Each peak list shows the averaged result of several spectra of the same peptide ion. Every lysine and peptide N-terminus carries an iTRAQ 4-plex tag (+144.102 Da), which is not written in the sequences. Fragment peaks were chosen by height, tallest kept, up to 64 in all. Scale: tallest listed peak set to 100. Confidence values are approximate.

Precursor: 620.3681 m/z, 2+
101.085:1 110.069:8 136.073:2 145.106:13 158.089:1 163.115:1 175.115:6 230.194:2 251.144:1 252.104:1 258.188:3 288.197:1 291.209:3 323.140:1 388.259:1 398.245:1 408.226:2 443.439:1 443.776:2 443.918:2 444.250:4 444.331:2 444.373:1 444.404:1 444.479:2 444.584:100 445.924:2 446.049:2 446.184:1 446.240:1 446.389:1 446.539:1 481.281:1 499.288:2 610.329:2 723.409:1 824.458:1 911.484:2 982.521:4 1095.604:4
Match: LASTIANHIR - secure
Theoretical neutral mass: 1238.7217 Da
Intensity explained: 26%
Protein's organism: Arabidopsis thaliana
Annotated peaks: 110.069 immonium H; 145.106 whole tag; 158.089 y1-NH3; 175.115 y1; 230.194 a1; 258.188 b1; 288.197 y2; 388.259 a3; 398.245 b3-H2O; 408.226 y3-NH3; 499.288 b4-H2O; 610.329 y5; 723.409 y6; 824.458 y7; 911.484 y8; 982.521 y9

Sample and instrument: The sample analysed here came from Arabidopsis thaliana. Fragmentation | HCD.